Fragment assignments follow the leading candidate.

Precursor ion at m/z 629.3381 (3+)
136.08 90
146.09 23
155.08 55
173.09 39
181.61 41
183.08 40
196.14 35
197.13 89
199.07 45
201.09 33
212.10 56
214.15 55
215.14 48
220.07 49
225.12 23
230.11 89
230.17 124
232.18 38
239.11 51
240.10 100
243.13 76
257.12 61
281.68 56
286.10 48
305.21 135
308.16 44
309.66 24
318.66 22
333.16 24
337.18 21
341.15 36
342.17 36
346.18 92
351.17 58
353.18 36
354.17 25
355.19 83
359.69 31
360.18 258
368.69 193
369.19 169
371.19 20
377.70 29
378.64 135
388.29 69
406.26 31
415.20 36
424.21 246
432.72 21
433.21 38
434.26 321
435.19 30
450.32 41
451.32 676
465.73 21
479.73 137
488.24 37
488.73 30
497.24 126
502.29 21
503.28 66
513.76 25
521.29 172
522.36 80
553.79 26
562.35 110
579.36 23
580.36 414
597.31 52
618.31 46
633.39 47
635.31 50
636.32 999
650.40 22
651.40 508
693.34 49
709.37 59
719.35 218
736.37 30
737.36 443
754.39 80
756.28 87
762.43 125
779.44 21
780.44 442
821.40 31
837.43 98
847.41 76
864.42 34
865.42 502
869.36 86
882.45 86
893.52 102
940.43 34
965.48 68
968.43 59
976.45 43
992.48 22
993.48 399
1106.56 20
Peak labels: 451.32 -> y1+, 580.36 -> y2+, 651.40 -> y3+, 780.44 -> y4+, 893.52 -> y5+, 406.26 -> b1+, 864.42 -> b5+, 993.48 -> b6+, 1106.56 -> b7+, 562.35 -> y2-H2O+, 281.68 -> y2-H2O++, 633.39 -> y3-H2O+, 762.43 -> y4-H2O+, 503.28 -> y6-NH3++, 305.21 -> cleaved tag
Candidate: [TMTpro]-TAEEEELEAEK[TMTpro] (confidence 45%) or [TMTpro]-TAEEEELAEEK[TMTpro] (confidence 25%)
These differ by one swap of neighbours.
Neutral mass: 1884.992 Da

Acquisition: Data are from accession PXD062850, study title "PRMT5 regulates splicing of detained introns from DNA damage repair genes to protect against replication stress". Sample organism: Homo sapiens. Recorded for this sample: material: Merkel cell carcinoma cells. The protease here was trypsin. Note that the data were acquired on Orbitrap Eclipse with HCD fragmentation.